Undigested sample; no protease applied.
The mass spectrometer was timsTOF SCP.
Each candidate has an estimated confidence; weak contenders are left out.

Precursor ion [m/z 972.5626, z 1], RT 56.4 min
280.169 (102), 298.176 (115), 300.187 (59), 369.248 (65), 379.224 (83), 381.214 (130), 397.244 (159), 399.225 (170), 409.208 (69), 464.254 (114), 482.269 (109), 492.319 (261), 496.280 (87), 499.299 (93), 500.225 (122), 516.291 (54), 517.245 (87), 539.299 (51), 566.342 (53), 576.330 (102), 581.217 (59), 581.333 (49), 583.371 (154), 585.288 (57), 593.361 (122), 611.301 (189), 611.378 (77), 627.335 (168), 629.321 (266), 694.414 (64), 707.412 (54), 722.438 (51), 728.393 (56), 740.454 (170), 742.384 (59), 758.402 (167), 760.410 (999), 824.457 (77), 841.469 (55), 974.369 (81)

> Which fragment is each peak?
| m/z | ion |
|---|---|
| 576.330 | y5 |
| 760.410 | y7 |
| 397.244 | b4 |
| 611.378 | b6 |
| 841.469 | b8 |
| 492.319 | b5-H2O |
| 694.414 | b7-H2O |
| 369.248 | a4 |
| 280.169 | internal LPS-H2O |
| 298.176 | internal LPS |
| 399.225 | internal PSIT |
| 629.321 | internal PSITTE |

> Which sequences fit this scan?
VLPSITTEI, high

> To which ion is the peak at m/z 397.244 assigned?
m/z 397.244 corresponds to b4, i.e. the first 4 residues (VLPS), charge 1+.

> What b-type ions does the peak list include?
b4, b6 and b8.